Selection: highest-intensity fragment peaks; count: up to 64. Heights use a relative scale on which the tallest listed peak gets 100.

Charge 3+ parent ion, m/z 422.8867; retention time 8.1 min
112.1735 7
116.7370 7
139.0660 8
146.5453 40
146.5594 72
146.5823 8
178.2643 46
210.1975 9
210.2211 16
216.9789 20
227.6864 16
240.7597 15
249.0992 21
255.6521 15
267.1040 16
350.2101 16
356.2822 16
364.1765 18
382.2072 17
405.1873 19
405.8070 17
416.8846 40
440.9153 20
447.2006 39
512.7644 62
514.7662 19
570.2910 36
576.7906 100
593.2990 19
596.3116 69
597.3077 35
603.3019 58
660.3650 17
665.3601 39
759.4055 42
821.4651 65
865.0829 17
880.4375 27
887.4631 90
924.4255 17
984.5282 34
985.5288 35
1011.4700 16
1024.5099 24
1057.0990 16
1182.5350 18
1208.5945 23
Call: EHYRRQHQL
How sure: firm, 99%
PTMs: none
Theoretical neutral mass: 1265.6378 Da
Matched intensity: 46%
Backbone bonds with an ion: 7 of 8
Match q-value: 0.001
Source protein: Piezo-type mechanosensitive ion channel component 1 (PIEZO1, Q92508)
Location: 950-958
Taxon: Homo sapiens
Precursor neutral mass: 1265.638 Da
Stretches of unproven order: E1-H2
Ion assignments: 576.7906: c(8)^2; 887.4631: c(6); 821.4651: z(6); 512.7644: c(7)^2; 603.3019: c(4); 759.4055: c(5); 416.8846: precursor-H2O^3; 665.3601: z(5); 447.2006: c(3); 985.5288: z(7)+i; 984.5282: z(7); 249.0992: b(2)-H2O; 382.2072: z(3)+H

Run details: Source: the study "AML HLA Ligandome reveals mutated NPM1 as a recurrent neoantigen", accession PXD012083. Sample: Homo sapiens. The sample: clinical group: acute myeloid leukemia; extract: HLA-bound peptides (immunoprecipitation). The spectra come from peptides that were not subjected to protease digestion. Dissociation method: EThcD.